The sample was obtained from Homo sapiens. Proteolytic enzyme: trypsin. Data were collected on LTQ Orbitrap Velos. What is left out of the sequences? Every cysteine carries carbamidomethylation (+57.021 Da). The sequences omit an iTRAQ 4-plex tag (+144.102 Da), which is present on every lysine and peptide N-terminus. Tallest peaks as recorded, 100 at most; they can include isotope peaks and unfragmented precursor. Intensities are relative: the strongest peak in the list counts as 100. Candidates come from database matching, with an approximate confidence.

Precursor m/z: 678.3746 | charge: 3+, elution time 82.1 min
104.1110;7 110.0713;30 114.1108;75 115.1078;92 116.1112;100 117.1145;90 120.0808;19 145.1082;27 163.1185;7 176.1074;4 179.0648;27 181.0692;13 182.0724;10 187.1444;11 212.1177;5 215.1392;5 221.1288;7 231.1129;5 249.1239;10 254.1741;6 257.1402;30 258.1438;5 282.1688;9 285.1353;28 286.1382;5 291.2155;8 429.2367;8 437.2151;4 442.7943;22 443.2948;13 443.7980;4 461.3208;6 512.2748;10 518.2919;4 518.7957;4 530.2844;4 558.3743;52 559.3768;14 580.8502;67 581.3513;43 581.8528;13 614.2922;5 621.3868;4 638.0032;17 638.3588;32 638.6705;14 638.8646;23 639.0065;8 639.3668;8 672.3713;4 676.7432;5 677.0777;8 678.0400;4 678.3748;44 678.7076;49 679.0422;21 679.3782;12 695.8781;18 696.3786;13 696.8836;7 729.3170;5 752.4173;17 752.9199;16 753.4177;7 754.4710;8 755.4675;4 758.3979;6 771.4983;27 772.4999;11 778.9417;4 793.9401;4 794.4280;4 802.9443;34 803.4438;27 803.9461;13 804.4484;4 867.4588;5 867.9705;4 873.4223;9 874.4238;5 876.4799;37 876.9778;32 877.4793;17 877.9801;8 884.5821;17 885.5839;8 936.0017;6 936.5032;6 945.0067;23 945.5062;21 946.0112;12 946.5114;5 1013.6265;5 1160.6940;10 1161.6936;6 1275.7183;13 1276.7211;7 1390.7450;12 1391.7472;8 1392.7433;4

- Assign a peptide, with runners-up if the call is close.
  HFTIDDFEIGRPLGK
Match probability: 99%

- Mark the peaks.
  * 116.1112 = tag reporter
* 115.1078 = tag reporter
* 117.1145 = tag reporter
* 114.1108 = tag reporter
* 580.8502 = y9^2
* 558.3743 = y4
* 678.7076 = parent^3 M+1
* 678.3748 = parent^3
* 581.3513 = y9^2 M+1
* 876.4799 = y14^2
* 802.9443 = y13^2
* 638.3588 = y10^2
* 876.9778 = y14^2 M+1
* 110.0713 = imm. H
* 145.1082 = intact tag
* 771.4983 = y6
* 803.4438 = y13^2 M+1
* 638.8646 = y10^2 M+1
* 442.7943 = y7^2
* 679.0422 = parent^3 M+2
* 120.0808 = imm. F
* 695.8781 = y11^2
* 877.4793 = y14^2 M+2
* 752.4173 = y12^2
* 884.5821 = y7
* 752.9199 = y12^2 M+1
* 559.3768 = y4 M+1
* 696.3786 = y11^2 M+1
* 581.8528 = y9^2 M+2
* 803.9461 = y13^2 M+2
* 1275.7183 = y10
* 443.2948 = y7^2 M+1
* 679.3782 = parent^3 M+3
* 1390.7450 = y11
* 187.1444 = internal TI-28
* 772.4999 = y6 M+1
* 249.1239 = internal FT
* 1160.6940 = y9
* 512.2748 = b3-18
* 282.1688 = b1
* 873.4223 = b6
* 885.5839 = y7 M+1
* 639.3668 = y10^2 M+2
* 754.4710 = y6-17
* 291.2155 = y1
* 877.9801 = y14^2 M+3
* 429.2367 = b2
* 1391.7472 = y11 M+1
* 1276.7211 = y10 M+1
* 221.1288 = internal FT-28
* 753.4177 = y12^2 M+2
* 696.8836 = y11^2 M+2
* 1161.6936 = y9 M+1
* 758.3979 = b5
* 254.1741 = a1
* 461.3208 = y3
* 1013.6265 = y8
* 215.1392 = internal TI
* 231.1129 = internal FT-18
* 874.4238 = b6 M+1
* 804.4484 = y13^2 M+3
* 530.2844 = b3
* 793.9401 = y13-18^2
* 794.4280 = y13-17^2
* 437.2151 = b6^2
* 672.3713 = parent-18^3
* 443.7980 = y7^2 M+2
* 1392.7433 = y11 M+2
* 755.4675 = y6-17 M+1

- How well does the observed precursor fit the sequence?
  Taking 678.3735 as the calculated m/z, the error equals +1.7 ppm.

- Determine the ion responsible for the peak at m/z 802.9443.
  m/z 802.9443 = y13^2; the last 13 residues (TIDDFEIGRPLGK), charge 2+.

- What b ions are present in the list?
  b1, b2, b3, b5 and b6.